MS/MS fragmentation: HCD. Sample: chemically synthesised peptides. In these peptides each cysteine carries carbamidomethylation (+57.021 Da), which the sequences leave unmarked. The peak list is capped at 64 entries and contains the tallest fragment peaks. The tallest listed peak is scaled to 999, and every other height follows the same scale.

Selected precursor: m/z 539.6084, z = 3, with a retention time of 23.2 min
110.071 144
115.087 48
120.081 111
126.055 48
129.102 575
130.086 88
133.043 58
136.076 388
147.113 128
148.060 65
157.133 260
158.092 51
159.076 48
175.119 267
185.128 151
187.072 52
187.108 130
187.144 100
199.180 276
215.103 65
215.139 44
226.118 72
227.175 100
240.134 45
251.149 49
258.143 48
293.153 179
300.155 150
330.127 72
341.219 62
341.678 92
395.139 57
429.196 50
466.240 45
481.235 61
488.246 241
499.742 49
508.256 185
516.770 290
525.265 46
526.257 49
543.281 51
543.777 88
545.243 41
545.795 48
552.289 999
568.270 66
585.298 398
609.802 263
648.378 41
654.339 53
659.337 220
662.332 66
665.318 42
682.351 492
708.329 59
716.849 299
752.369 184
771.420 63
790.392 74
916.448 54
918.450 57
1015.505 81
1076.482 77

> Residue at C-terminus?
Arginine [R].

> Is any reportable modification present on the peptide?
None to report.

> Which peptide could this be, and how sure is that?
- LADVDAPQQGRSGFR, probability 0.99

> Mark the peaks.
y1+: 175.119
y4+: 466.240
y9++: 516.770
y10++: 552.289
y11++: 609.802
y12++: 659.337
y13++: 716.849
y14++: 752.369
b2+: 185.128
b3+: 300.155
y1-NH3+: 158.092
y6-NH3+: 662.332
y7-NH3+: 790.392
y8-NH3+: 918.450
y9-NH3+: 1015.505
y9-NH3++: 508.256
y10-H2O++: 543.281
y10-NH3++: 543.777
a2+: 157.133
AD-CO internal: 159.076
AD internal: 187.072
DV-CO internal: 187.108
DV internal: 215.103
PQ internal: 226.118
DVD internal: 330.127
immonium F: 120.081

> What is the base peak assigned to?
Ion: y10++. m/z: 552.289. Corresponds to the last 10 residues (APQQGRSGFR), charge 2+.

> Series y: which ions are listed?
y1, y4, y9, y10, y11, y12, y13 and y14.

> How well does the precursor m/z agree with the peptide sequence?
The mass error is -2.0 ppm, as the calculated m/z is 539.6095.